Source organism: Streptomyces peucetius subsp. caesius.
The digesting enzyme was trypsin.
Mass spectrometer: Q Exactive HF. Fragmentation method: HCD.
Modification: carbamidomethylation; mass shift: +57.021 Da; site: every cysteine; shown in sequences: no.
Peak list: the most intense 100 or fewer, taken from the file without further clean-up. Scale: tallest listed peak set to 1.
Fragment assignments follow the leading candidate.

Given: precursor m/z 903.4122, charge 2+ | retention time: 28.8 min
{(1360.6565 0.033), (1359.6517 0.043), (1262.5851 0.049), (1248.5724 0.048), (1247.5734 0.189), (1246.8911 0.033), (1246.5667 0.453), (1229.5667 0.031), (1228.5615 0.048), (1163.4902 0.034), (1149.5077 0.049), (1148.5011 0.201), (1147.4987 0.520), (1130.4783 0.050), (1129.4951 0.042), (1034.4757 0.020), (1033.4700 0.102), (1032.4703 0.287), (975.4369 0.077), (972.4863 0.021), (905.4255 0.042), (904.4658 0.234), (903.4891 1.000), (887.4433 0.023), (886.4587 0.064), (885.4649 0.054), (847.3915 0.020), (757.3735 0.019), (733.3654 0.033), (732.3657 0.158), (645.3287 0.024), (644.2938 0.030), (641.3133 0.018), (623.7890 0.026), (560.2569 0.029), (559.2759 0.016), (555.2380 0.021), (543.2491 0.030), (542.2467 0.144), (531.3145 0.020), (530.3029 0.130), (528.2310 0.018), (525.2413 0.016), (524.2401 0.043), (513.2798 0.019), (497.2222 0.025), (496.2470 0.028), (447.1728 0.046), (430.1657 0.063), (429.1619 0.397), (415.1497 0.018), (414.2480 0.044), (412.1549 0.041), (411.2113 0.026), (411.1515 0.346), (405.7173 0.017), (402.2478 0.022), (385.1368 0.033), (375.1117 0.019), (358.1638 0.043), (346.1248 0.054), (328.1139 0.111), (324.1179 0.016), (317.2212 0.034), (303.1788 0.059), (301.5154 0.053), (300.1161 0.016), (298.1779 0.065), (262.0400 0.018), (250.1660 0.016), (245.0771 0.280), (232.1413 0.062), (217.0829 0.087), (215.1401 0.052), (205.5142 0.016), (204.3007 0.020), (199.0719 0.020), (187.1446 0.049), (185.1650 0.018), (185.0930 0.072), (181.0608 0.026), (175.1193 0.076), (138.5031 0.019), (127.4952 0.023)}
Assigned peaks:
| m/z | ion |
|---|---|
| 175.1193 | y1 +R |
| 232.1413 | y2 +G |
| 303.1788 | y3 +A |
| 402.2478 | y4 +V |
| 530.3029 | y5 +Q |
| 645.3287 | y6 +D |
| 732.3657 | y7 +S |
| 847.3915 | y8 +D |
| 1032.4703 | y11 +GAG |
| 1147.4987 | y12 +D |
| 1246.5667 | y13 +V |
| 623.7890 | y13++ |
| 1359.6517 | y14 +I |
| 245.0771 | b2 +DE |
| 346.1248 | b3 +T |
| 447.1728 | b4 +T |
| 560.2569 | b5 +I |
| 513.2798 | y5-NH3 |
| 1129.4951 | y12-H2O |
| 1130.4783 | y12-NH3 |
| 1228.5615 | y13-H2O |
| 328.1139 | b3-H2O |
| 429.1619 | b4-H2O |
| 542.2467 | b5-H2O |
| 641.3133 | b6-H2O |
| 217.0829 | a2 |
| 187.1446 | internal TI-CO |
| 215.1401 | internal TI |
| 430.1657 | b4-H2O iso1 |
| 543.2491 | b5-H2O iso1 |
| 733.3654 | y7 iso1 |
| 1033.4700 | y11 iso1 |
| 1034.4757 | y11 iso2 |
| 1148.5011 | y12 iso1 |
| 1149.5077 | y12 iso2 |
| 1229.5667 | y13-H2O iso1 |
| 1247.5734 | y13 iso1 |
| 1248.5724 | y13 iso2 |
| 1360.6565 | y14 iso1 |
ID: DETTIVDGAGDSDQVAGR 0.99
Formula: C71H116N22O33
Calculated monoisotopic mass: 1804.8075 Da
Explained intensity: 59%
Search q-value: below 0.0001
Order not shown by the fragments: D1-E2, G8-G10